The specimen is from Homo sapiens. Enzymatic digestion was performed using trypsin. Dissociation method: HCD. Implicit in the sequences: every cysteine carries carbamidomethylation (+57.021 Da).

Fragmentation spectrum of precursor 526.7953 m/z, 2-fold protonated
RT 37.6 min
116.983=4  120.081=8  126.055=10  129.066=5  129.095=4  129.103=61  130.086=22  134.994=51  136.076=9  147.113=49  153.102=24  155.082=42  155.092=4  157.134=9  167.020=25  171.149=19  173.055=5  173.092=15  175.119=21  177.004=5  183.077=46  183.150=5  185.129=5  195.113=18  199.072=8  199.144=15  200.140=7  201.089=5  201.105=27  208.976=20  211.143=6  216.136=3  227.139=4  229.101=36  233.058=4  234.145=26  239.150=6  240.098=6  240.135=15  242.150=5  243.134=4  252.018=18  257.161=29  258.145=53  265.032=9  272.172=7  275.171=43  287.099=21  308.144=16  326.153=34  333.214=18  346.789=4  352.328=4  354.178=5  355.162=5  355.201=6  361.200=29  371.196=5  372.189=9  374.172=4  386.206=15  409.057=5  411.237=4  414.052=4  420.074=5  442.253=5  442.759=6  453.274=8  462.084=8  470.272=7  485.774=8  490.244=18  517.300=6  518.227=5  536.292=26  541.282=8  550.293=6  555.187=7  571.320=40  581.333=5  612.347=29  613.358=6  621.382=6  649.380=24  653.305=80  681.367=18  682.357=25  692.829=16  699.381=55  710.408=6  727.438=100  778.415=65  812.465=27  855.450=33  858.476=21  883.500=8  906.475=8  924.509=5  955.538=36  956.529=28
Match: PPMPILEQK (near certain, 99%)
Formula: C48H81N11O13S
Theoretical neutral mass: 1051.5736 Da
Error: +2.3 ppm
Neutral mass: 1051.576 Da
Peak labels: y6 = 727.438, b7 = 778.415, y1-H2O = 129.103, y2-NH3 = 258.145, y1 = 147.113, y2 = 275.171, y8 = 955.538, b3 = 326.153, y2-H2O = 257.161, b5 = 536.292, b6 = 649.380, y1-NH3 = 130.086, y7 = 858.476, b2 = 195.113, PMPILE internal = 681.367, b3-H2O = 308.144, y3-H2O = 386.206, PILE internal = 453.274, b8 = 906.475, y4 = 517.300, a6 = 621.382, y5-NH3 = 613.358, y6-NH3 = 710.408, PILEQ internal = 581.333, LEQ internal = 371.196